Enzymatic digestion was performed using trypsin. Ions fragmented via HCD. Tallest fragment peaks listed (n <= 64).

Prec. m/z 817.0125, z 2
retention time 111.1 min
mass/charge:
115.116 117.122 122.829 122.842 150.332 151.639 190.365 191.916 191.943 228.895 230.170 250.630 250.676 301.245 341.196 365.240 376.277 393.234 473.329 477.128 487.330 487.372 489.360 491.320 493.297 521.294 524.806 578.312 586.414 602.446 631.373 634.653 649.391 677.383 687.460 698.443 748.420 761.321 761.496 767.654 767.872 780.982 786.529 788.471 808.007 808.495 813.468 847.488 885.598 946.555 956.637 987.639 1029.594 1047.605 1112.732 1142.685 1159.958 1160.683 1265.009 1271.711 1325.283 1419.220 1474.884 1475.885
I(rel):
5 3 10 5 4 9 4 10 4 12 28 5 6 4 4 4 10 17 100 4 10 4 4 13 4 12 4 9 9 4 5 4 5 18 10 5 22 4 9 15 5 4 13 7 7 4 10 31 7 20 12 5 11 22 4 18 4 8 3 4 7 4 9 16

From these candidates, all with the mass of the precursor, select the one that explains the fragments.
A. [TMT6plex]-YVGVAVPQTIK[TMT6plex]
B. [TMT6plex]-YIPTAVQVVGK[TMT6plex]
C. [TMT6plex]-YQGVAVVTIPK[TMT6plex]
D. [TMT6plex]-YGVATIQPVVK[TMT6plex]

C. Counting the matched b and y ions gives 3 for A, 2 for B, 17 for C and 2 for D.

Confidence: 0.99
Identified fragments: 376.277 (y1), 473.329 (y2), 586.414 (y3), 687.460 (y4), 786.529 (y5), 885.598 (y6), 956.637 (y7), 1112.732 (y9), 393.234 (b1), 521.294 (b2), 578.312 (b3), 677.383 (b4), 748.420 (b5), 847.488 (b6), 946.555 (b7), 1047.605 (b8), 1160.683 (b9), 1029.594 (b8-H2O), 1142.685 (b9-H2O), 365.240 (a1), 493.297 (a2), 649.391 (a4), 808.007 (precursor-H2O++), 808.495 (precursor-NH3++), 230.170 (intact tag)